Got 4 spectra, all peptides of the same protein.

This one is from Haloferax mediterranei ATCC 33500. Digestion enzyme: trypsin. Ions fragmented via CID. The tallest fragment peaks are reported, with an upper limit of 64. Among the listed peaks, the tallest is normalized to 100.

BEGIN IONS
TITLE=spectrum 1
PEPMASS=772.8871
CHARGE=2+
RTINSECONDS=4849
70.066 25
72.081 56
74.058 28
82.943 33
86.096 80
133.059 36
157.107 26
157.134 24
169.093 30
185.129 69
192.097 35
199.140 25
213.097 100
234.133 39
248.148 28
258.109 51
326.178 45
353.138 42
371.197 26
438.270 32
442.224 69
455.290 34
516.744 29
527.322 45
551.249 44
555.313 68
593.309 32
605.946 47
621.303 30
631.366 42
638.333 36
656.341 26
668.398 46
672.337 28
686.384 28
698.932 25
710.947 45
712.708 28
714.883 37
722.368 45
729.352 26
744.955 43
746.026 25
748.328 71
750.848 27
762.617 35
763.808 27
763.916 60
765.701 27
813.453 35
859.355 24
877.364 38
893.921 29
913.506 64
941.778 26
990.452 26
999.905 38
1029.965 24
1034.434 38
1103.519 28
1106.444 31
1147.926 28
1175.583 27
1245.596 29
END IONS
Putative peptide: ALDAALLEYGDSLGH [0.99]
Identified fragments: 86.096: imm. L/I; 157.134: a2; 185.129: b2; 213.097: y2; 258.109: DAA internal; 326.178: y3; 371.197: b4; 442.224: b5; 555.313: b6; 668.398: b7; 748.328: y7; 859.355: y8-18; 877.364: y8; 990.452: y9; 1103.519: y10; 1245.596: y12

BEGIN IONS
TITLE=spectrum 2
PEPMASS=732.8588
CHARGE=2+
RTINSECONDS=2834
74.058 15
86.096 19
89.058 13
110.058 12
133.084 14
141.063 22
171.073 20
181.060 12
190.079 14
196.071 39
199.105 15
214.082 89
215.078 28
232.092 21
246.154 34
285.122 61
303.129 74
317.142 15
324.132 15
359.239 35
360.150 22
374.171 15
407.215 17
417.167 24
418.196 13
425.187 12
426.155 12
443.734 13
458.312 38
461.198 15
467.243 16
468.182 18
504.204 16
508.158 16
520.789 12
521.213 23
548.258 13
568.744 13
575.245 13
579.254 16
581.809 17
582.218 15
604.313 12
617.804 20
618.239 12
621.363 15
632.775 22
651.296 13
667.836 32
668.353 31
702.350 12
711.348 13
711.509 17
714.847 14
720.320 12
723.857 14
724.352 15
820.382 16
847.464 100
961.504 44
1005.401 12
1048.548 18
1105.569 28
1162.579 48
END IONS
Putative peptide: [Carbamyl]-STAGGSNPEYVIAR [0.90]
Identified fragments: 86.096: imm. L/I; 214.082: b2-18; 232.092: b2; 246.154: y2; 285.122: b3-18; 303.129: b3; 359.239: y3; 360.150: b4; 417.167: b5; 458.312: y4; 504.204: b6; 618.239: b7; 621.363: y5; 667.836: y13^2; 723.857: parent-18^2; 724.352: parent-17^2; 847.464: y7; 961.504: y8; 1048.548: y9; 1105.569: y10; 1162.579: y11

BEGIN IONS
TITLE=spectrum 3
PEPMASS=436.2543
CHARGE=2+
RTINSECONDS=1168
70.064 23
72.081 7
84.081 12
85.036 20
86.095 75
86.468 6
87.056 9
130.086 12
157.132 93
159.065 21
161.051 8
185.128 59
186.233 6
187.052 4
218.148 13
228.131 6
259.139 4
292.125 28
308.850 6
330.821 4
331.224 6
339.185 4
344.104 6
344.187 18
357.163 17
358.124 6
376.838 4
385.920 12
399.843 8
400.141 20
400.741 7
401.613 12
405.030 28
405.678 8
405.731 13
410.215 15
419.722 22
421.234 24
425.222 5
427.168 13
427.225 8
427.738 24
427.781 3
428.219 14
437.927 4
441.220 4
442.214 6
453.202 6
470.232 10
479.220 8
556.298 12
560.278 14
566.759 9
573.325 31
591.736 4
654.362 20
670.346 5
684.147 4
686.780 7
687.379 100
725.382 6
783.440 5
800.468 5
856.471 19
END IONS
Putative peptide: ALNQNLAK [0.98]
Identified fragments: 84.081: imm. K-17; 86.095: imm. L/I; 130.086: y1-17; 157.132: a2; 185.128: b2; 218.148: y2; 228.131: LN internal; 344.187: y6^2; 400.741: y7^2; 427.225: b4; 427.738: parent-17^2; 470.232: LNQN internal; 556.298: y5-17; 573.325: y5; 654.362: b6; 670.346: y6-17; 687.379: y6; 725.382: b7; 783.440: y7-17; 800.468: y7

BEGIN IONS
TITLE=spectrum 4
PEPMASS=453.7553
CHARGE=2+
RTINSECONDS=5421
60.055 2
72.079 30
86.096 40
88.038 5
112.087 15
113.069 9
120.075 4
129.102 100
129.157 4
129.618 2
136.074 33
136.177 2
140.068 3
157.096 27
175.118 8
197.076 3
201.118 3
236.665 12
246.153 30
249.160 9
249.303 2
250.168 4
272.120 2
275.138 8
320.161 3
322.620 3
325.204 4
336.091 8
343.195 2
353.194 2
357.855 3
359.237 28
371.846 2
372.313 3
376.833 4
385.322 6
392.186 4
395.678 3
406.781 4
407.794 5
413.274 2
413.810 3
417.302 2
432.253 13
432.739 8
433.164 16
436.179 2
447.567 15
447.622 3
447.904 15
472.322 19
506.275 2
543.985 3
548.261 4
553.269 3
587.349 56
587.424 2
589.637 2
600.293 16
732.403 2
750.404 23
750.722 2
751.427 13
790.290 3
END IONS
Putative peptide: [Carbamyl]-LYDLIAR [0.85]
Identified fragments: 86.096: imm. L/I; 88.038: imm. D; 112.087: imm. R-17; 129.102: a1; 136.074: imm. Y; 157.096: b1; 175.118: y1; 236.665: y4^2; 246.153: y2; 320.161: b2; 359.237: y3; 472.322: y4; 548.261: b4; 587.349: y5; 732.403: b6; 750.404: y6

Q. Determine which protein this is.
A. A-type ATP synthase subunit C (atpC, I3R1C9).

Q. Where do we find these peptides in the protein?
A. STAGGSNPEYVIAR (2-15), ALNQNLAK (69-76), LYDLIAR (89-95), ALDAALLEYGDSLGH (288-302).

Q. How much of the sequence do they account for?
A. Coverage 13% (44/348 residues).